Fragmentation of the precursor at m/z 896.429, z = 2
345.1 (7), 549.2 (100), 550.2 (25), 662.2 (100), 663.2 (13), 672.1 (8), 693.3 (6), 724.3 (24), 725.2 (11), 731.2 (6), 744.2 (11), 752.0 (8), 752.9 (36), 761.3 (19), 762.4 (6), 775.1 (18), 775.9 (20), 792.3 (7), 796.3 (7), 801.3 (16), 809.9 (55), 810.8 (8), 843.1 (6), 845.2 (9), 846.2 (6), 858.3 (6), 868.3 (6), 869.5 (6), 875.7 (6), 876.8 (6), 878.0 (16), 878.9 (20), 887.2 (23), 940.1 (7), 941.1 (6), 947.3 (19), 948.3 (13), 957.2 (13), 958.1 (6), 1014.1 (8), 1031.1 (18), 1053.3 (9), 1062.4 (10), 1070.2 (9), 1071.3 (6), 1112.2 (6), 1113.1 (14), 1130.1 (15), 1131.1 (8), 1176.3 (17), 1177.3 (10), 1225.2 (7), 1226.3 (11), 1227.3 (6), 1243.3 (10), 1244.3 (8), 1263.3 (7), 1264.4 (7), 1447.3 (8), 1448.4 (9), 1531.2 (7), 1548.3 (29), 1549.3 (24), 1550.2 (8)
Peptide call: (ac)-MNGPSSNDWVLPAHPK 99%
Elemental formula: C79H118N22O24S
Theoretical neutral mass: 1790.8410 Da
Explained intensity: 71%
Backbone bonds with an ion: 11 of 15
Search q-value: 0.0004
Protein match: phosphoglycerate mutase (2,3-diphosphoglycerate-independent) (KP509_03G047400, A0A8T2V3S1)
Position in protein: 1-16
Annotated peaks:
| m/z | ion |
|---|---|
| 549.2 | y5+ |
| 662.2 | y6+ |
| 761.3 | y7+ |
| 947.3 | y8+ |
| 1062.4 | y9+ |
| 1176.3 | y10+ |
| 1263.3 | y11+ |
| 1447.3 | y13+ |
| 724.3 | y13++ |
| 752.9 | y14++ |
| 809.9 | y15++ |
| 345.1 | b3+ |
| 845.2 | b8+ |
| 1031.1 | b9+ |
| 1130.1 | b10+ |
| 1243.3 | b11+ |
| 1548.3 | b14+ |
| 1014.1 | b9-NH3+ |
| 1112.2 | b10-H2O+ |
| 1113.1 | b10-NH3+ |
| 1225.2 | b11-H2O+ |
| 1226.3 | b11-NH3+ |
| 887.2 | parent-H2O++ |
| 550.2 | y5+ M+1 |
| 663.2 | y6+ M+1 |
| 762.4 | y7+ M+1 |
| 948.3 | y8+ M+1 |
| 1131.1 | b10+ M+1 |
| 1177.3 | y10+ M+1 |
| 1227.3 | b11-NH3+ M+1 |
| 1244.3 | b11+ M+1 |
| 1264.4 | y11+ M+1 |
| 1448.4 | y13+ M+1 |
| 1549.3 | b14+ M+1 |

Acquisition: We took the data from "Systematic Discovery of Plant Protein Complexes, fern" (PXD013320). The biological material was derived from Ceratopteris richardii. The sample: run type: fraction series; material: frond extract; extract: native extract, size exclusion chromatography. Protease: trypsin. Instrument for these spectra: Orbitrap Fusion. Low-resolution MS/MS; allow 0.5 m/z on fragment masses.